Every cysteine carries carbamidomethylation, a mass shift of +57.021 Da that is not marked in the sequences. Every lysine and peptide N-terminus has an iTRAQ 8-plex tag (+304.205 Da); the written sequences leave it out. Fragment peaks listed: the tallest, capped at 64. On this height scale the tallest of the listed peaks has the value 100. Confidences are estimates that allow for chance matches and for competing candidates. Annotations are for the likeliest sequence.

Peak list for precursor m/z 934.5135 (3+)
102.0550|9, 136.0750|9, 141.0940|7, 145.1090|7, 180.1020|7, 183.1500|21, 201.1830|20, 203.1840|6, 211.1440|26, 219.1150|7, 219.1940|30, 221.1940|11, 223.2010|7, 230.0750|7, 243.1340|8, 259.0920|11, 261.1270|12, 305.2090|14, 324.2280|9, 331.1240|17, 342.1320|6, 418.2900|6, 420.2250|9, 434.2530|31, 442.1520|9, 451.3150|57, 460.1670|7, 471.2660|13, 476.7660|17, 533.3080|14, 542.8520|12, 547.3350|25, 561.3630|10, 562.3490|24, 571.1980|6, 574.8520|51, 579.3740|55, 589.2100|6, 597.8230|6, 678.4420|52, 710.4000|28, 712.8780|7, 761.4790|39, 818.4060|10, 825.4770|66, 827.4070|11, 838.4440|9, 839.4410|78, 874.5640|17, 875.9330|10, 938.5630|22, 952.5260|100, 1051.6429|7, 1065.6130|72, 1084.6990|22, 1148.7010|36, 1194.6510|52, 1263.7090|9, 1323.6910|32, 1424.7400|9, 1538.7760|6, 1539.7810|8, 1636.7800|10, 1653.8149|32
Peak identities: 102.0550 E immonium; 136.0750 Y immonium; 183.1500 int. PL-CO; 211.1440 int. PL; 230.0750 int. ND; 243.1340 int. EL; 259.0920 int. EE; 261.1270 int. IM(+15.99); 305.2090 whole tag; 324.2280 int. PLI; 331.1240 int. TND; 434.2530 b1; 451.3150 y1; 460.1670 int. ETND; 542.8520 y7-CH4SO^2; 547.3350 b2; 561.3630 y2-H2O; 562.3490 y2-NH3; 574.8520 y7^2; 579.3740 y2; 678.4420 y3; 710.4000 b3; 761.4790 y4-CH4SO; 825.4770 y4; 839.4410 b4; 874.5640 y5-CH4SO; 938.5630 y5; 952.5260 b5; 1051.6429 y6; 1065.6130 b6; 1084.6990 y7-CH4SO; 1148.7010 y7; 1194.6510 b7; 1323.6910 b8; 1424.7400 b9; 1538.7760 b10; 1539.7810 b10 M+1; 1636.7800 b11-NH3; 1653.8149 b11
Sequence: ELYELLEETNDPLIM(+15.99)VQK (firm, 99%)
Calculated monoisotopic mass: 2800.5030 Da
Precursor error: +5.6 ppm
Intensity explained: 82%
Cleavages seen: 17 of 17
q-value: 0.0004
Source protein: eIF3a PCI domain-containing protein (PTTT1_LOCUS14259, A0A8J9S3E1)
Protein positions: 193-210
Observed mass: 2800.519 Da
Residues the ladder does not order: none

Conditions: The sample comes from Phaeodactylum tricornutum. Recorded for this sample: material: cells. Cleaved with trypsin. Which instrument? LTQ Orbitrap Velos.